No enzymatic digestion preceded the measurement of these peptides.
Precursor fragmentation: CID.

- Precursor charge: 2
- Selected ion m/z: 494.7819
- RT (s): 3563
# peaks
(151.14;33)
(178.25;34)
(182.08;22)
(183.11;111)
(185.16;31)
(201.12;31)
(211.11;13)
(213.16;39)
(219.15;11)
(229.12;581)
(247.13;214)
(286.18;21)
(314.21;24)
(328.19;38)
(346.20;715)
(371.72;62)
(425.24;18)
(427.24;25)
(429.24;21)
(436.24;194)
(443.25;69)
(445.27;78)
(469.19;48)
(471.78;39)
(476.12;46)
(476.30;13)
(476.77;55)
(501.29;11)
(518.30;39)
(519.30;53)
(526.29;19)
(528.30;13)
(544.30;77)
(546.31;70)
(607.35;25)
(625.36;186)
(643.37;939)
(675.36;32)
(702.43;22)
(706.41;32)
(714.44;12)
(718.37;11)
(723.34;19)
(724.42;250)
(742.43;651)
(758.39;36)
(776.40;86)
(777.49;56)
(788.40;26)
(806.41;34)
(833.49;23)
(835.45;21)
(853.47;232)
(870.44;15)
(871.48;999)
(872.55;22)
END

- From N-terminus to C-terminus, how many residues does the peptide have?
  It contains 9 residues.

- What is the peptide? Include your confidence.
  VITETVVEV
Match confidence: very strong, 99%

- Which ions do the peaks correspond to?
  183.11 = internal TV-H2O; 185.16 = a2+; 201.12 = internal TV; 213.16 = b2+; 229.12 = y2-H2O+; 247.13 = y2+; 314.21 = b3+; 328.19 = y3-H2O+; 346.20 = y3+; 425.24 = b4-H2O+; 429.24 = internal ETVV; 443.25 = b4+; 445.27 = y4+; 526.29 = b5-H2O+; 528.30 = y5-H2O+; 544.30 = b5+; 546.31 = y5+; 625.36 = b6-H2O+; 643.37 = b6+; 675.36 = y6+; 714.44 = a7+; 724.42 = b7-H2O+; 742.43 = b7+; 758.39 = y7-H2O+; 776.40 = y7+; 853.47 = b8-H2O+; 871.48 = b8+

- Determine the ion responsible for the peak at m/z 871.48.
  m/z 871.48 is b8+: the first 8 residues (VITETVVE), charge 1+.

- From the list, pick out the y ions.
  y2, y3, y4, y5, y6 and y7.

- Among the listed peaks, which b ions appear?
  b2, b3, b4, b5, b6, b7 and b8.